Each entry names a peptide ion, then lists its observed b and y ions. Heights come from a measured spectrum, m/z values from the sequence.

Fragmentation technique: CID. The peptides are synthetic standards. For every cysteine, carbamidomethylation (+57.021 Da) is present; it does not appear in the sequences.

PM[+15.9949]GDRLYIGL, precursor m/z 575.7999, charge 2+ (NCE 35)
189.123 [70] y2
245.095 [110] b2
302.207 [110] y3
343.668 [30] b6++
417.144 [80] b4
425.200 [559] b7++
453.756 [110] y8++
465.271 [50] y4
481.742 [999] b8++
510.253 [859] b9++
527.273 [20] y9++
686.329 [110] b6
734.456 [120] y6
849.392 [10] b7
849.483 [400] y7
906.504 [330] y8
962.476 [210] b8
1019.498 [200] b9
1053.540 [60] y9

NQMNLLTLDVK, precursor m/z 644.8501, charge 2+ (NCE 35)
243.109 [310] b2
246.181 [150] y2
288.174 [30] y5++
361.208 [250] y3
374.149 [240] b3
401.258 [20] y7++
458.279 [50] y8++
474.292 [210] y4
488.192 [80] b4
523.799 [80] y9++
575.340 [539] y5
587.829 [220] y10++
601.276 [310] b5
688.424 [500] y6
714.360 [150] b6
801.508 [240] y7
815.408 [60] b7
915.551 [549] y8
928.492 [80] b8
1043.519 [110] b9
1046.591 [999] y9
1142.587 [80] b10

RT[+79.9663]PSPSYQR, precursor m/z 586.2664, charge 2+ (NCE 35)
175.119 [10] y1
303.178 [10] y2
338.122 [679] b2
508.216 [10] y8++
522.207 [50] b4
553.273 [60] y4
650.326 [160] y5
737.358 [20] y6
834.410 [999] y7
997.414 [40] b8

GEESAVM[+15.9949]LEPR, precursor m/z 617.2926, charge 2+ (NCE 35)
175.119 [20] y1
187.071 [30] b2
272.172 [889] y2
316.114 [70] b3
401.214 [440] y3
403.146 [50] b4
459.739 [10] y8++
474.183 [190] b5
514.298 [260] y4
524.261 [360] y9++
573.251 [270] b6
588.782 [20] y10++
661.334 [549] y5
720.287 [170] b7
760.402 [669] y6
831.439 [180] y7
833.371 [460] b8
918.471 [280] y8
962.414 [999] b9
1047.514 [80] y9
1059.466 [60] b10

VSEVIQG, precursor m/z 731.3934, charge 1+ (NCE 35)
316.150 [140] b3
317.182 [150] y3
415.219 [260] b4
416.250 [40] y4
528.303 [999] b5
545.293 [60] y5
632.325 [10] y6
656.361 [959] b6

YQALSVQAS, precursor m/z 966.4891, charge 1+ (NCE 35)
292.129 [30] b2
305.146 [20] y3
363.166 [70] b3
404.214 [20] y4
476.250 [60] b4
491.246 [60] y5
563.282 [70] b5
604.330 [100] y6
662.351 [470] b6
675.367 [180] y7
790.409 [410] b7
861.446 [999] b8

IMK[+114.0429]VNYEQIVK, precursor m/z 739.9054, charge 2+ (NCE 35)
245.132 [20] b2
246.181 [30] y2
359.265 [40] y3
487.270 [480] b3
560.776 [70] b8++
586.338 [270] b4
616.366 [130] y5
617.318 [50] b9++
617.843 [999] y9++
666.853 [30] b10++
683.363 [519] y10++
700.381 [60] b5
779.430 [130] y6
863.444 [60] b6
893.473 [639] y7
992.487 [739] b7
1120.546 [40] b8
1233.630 [80] b9
1234.679 [150] y9
1332.698 [130] b10

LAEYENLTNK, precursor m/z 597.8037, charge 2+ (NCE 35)
185.128 [220] b2
261.156 [130] y2
314.171 [250] b3
362.203 [430] y3
475.287 [150] y4
477.234 [160] b4
505.743 [150] y8++
541.262 [50] y9++
589.330 [669] y5
606.277 [40] b5
718.373 [539] y6
720.320 [50] b6
833.404 [160] b7
881.436 [819] y7
934.452 [110] b8
1010.479 [999] y8
1048.495 [50] b9
1081.516 [130] y9

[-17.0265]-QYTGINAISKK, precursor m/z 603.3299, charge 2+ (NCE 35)
275.208 [80] y2
330.706 [20] y6++
362.240 [270] y3
376.150 [110] b3
387.248 [50] y7++
415.758 [500] y8++
433.172 [380] b4
475.324 [190] y4
546.361 [350] y5
547.814 [90] y10++
660.404 [999] y6
731.336 [609] b7
773.488 [120] y7
830.509 [240] y8
844.420 [50] b8
931.557 [60] y9

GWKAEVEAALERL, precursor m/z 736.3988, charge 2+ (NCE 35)
244.108 [40] b2
288.203 [50] y2
372.203 [50] b3
400.701 [10] b7++
401.227 [559] y7++
417.246 [90] y3
443.240 [230] b4
471.738 [50] b9++
515.282 [120] y9++
530.330 [200] y4
550.801 [30] y10++
572.283 [200] b5
592.801 [40] b11++
601.367 [270] y5
614.848 [649] y11++
670.852 [480] b12++
671.351 [629] b6
672.404 [509] y6
707.888 [90] y12++
800.394 [140] b7
801.446 [609] y7
871.431 [150] b8
900.515 [549] y8
942.468 [130] b9
1029.557 [649] y9
1055.552 [110] b10
1100.595 [999] y10
1184.595 [80] b11
1228.690 [100] y11

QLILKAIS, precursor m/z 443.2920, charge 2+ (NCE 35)
219.134 [73] y2
242.150 [291] b2
290.171 [73] y3
322.721 [291] y6++
355.234 [200] b3
379.263 [18] y7++
390.771 [490] b7++
418.266 [999] y4
468.318 [54] b4
531.350 [799] y5
596.413 [18] b5
644.434 [745] y6
667.450 [73] b6
757.518 [54] y7
780.534 [236] b7

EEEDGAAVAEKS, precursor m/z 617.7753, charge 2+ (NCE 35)
234.145 [120] y2
259.092 [30] b2
338.187 [30] y7++
363.187 [120] y3
388.135 [20] b3
434.225 [999] y4
488.733 [50] y10++
503.162 [40] b4
533.293 [290] y5
553.254 [40] y11++
560.183 [30] b5
565.254 [50] b11++
604.330 [250] y6
631.221 [120] b6
675.367 [60] y7
702.258 [60] b7
732.389 [150] y8
801.326 [200] b8
847.416 [160] y9
872.363 [50] b9
976.458 [140] y10
1001.406 [130] b10

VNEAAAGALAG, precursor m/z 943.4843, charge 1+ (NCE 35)
459.256 [20] y6
530.293 [20] y7
556.273 [30] b6
613.294 [20] b7
684.331 [190] b8
797.415 [539] b9
868.452 [999] b10